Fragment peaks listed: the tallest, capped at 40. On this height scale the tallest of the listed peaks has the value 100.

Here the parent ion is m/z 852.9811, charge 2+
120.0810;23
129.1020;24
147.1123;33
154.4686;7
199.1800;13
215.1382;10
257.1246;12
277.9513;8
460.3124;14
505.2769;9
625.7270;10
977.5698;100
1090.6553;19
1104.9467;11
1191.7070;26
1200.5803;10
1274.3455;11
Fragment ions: 147.1123: y1 +K, 460.3124: y4 +TVL, 977.5698: y9, 1090.6553: y10 +L, 1191.7070: y11 +T, 129.1020: y1-H2O, 215.1382: internal LT, 257.1246: internal QQ
Proposed sequence: GSQQLTLPAYSVTVLK
Match confidence: probable
PTMs: none
Molecular formula: C77H129N19O24
Error: +1.1 ppm
Share of listed intensity explained: 70%
Cleavages seen: 5 of 15
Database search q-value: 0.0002
Protein match: non-reducing end alpha-L-arabinofuranosidase (Fjoh_3113, A5FF88)
Position in protein: 642-657

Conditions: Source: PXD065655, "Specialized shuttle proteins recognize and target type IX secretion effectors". Organism of origin: Flavobacterium johnsoniae. Experimental condition: strain: CJ1827 (streptomycin-resistant derivative of ATCC 17061); material: cell lysate; medium: Casitone Yeast Extract (CYE); extract: anti-GFP co-immunoprecipitation after DSSO cross-linking. Proteins were digested with trypsin. The spectra were recorded on Q Exactive Plus. Fragment m/z values are singly charged equivalents where a charge could be assigned, and as recorded otherwise.